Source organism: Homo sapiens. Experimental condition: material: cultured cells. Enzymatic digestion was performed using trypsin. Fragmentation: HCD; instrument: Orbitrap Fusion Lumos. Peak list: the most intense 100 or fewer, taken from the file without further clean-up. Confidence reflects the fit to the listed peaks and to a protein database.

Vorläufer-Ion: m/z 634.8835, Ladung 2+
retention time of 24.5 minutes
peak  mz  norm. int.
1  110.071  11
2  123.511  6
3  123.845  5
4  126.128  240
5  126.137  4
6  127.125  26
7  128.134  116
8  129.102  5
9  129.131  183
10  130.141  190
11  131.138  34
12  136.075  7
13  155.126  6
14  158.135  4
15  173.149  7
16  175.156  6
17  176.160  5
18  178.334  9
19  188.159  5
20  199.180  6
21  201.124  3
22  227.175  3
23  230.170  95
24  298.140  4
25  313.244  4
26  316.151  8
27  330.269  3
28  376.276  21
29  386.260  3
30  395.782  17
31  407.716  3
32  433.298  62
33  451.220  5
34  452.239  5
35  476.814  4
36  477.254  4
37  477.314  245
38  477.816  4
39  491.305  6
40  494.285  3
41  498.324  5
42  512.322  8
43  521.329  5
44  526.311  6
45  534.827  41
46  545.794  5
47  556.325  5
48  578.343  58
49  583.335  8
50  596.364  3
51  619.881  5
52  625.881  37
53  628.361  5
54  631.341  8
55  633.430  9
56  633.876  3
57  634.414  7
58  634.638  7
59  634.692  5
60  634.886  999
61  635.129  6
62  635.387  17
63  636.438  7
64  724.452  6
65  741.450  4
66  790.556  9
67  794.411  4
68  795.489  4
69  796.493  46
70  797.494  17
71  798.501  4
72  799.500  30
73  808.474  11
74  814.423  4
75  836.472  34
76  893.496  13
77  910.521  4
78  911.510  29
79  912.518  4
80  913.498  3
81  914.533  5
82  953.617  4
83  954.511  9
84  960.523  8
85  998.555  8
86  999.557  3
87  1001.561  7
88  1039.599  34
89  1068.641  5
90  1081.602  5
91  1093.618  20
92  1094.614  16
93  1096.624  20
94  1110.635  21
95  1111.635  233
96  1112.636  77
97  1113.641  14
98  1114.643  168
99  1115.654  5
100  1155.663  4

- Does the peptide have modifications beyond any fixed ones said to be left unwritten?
  Yes, report a TMT 6/10/11-plex tag on K5 and a TMT 6/10/11-plex tag on K7.

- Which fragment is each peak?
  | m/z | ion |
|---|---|
| 634.886 | precursor++ |
| 477.314 | y4++ |
| 126.128 | reporter ion |
| 130.141 | reporter ion |
| 129.131 | reporter ion |
| 128.134 | reporter ion |
| 230.170 | whole tag |
| 433.298 | y2+ |
| 578.343 | y6++ |
| 534.827 | y5++ |
| 625.881 | precursor-H2O++ |
| 131.138 | reporter ion |
| 836.472 | b5+ |
| 127.125 | reporter ion |
| 376.276 | y1+ |
| 635.387 | precursor++ 13C |
| 893.496 | b6+ |
| 808.474 | a5+ |
| 790.556 | y3+ |
| 316.151 | b3+ |
| 136.075 | Y immonium |
| 526.311 | y5-NH3++ |
| 1068.641 | y5+ |
| 298.140 | b3-H2O+ |
| 953.617 | y4+ |
| 477.816 | y4++ 13C |
| 201.124 | b2+ |

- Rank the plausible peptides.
  LSDYK[TMT6plex]GK[TMT6plex] - 99%